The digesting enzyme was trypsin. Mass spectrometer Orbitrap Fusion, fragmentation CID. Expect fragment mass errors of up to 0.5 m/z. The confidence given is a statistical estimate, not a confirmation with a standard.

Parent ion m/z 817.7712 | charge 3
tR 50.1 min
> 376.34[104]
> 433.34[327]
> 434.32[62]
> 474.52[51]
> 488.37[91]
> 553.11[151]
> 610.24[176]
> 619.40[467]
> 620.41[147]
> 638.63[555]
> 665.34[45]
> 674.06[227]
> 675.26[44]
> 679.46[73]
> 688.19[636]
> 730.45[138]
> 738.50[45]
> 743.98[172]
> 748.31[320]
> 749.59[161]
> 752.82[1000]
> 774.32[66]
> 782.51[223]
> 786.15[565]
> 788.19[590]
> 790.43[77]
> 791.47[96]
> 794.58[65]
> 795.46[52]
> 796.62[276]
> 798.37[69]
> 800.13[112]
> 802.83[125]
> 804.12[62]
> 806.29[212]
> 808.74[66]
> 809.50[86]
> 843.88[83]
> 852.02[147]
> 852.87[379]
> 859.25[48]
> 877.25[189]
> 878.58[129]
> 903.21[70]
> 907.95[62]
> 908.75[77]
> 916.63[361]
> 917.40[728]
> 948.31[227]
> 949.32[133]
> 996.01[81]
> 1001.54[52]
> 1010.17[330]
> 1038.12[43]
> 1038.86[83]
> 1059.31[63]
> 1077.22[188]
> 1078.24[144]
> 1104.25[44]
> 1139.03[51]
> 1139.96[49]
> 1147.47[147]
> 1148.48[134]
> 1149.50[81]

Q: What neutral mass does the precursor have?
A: 2450.292 Da, obtained as 3 × (m/z − 1.00728).

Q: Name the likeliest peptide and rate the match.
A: (+229.16)-K(+229.16)TTGEENGVEAEEWGK(+229.16)
Estimated confidence: 99%

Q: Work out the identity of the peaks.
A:
376.34,y(1)
433.34,y(2)
434.32,y(2) isotope
488.37,b(5)++
619.40,y(3)
620.41,y(3) isotope
638.63,b(8)++
665.34,y(10)-H2O++
674.06,y(10)++
688.19,b(2) or b(9)++
748.31,y(4)
752.82,b(10)++
788.19,b(11)++
852.87,b(12)++
859.25,y(5)-H2O
877.25,y(5)
907.95,b(13)-H2O++
917.40,b(13)++
948.31,y(6)
949.32,y(6) isotope
1010.17,b(14)++
1038.86,b(15)++
1059.31,y(7)-H2O
1077.22,y(7)
1078.24,y(7) isotope